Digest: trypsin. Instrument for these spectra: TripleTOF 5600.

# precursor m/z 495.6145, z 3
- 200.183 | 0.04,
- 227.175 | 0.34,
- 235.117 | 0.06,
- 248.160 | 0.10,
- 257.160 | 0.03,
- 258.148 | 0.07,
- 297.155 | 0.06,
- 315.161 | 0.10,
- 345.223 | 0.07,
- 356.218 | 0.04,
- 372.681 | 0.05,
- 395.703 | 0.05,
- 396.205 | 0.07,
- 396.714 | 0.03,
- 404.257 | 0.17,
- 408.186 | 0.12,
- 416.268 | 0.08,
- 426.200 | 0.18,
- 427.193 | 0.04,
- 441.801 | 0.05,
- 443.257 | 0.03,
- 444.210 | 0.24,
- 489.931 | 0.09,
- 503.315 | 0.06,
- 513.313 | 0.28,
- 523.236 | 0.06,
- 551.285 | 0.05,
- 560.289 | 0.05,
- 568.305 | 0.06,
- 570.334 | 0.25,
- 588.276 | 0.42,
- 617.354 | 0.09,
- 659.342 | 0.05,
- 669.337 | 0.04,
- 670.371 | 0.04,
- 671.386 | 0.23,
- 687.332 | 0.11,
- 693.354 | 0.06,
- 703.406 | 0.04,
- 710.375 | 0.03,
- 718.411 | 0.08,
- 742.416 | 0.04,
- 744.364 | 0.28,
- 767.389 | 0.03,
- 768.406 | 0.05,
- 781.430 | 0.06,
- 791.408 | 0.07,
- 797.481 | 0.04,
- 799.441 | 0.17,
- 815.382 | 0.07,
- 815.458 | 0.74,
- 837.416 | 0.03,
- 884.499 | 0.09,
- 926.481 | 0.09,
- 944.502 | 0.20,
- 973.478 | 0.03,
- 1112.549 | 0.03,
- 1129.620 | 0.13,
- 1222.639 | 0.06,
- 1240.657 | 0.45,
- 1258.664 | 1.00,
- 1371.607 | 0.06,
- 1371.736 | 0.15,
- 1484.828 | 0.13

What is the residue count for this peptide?
Its length is 14 residues.

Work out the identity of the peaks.
m/z 227.175: b2
m/z 248.160: y2
m/z 356.218: b3
m/z 404.257: y4
m/z 444.210: internal EGKE
m/z 489.931: prec-NH3+++
m/z 503.315: y5
m/z 568.305: internal PTNVGV
m/z 617.354: y6
m/z 670.371: b6
m/z 718.411: y7
m/z 815.458: y8
m/z 926.481: y9-H2O
m/z 944.502: y9
m/z 1129.620: y11
m/z 1240.657: y12-H2O
m/z 1258.664: y12
m/z 1371.736: y13
m/z 1484.828: prec

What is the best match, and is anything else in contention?
LIEGKEPTNVGVTK (prob. 99%)
Probable second peptide in the scan: RGSTGEVGATGPAGLR, 3+, precursor 495.93. Ions: y3 345.223, y5 513.313, y6 570.334, b6 588.276, y7 671.386, y8 742.416, b8 744.364, y9 799.441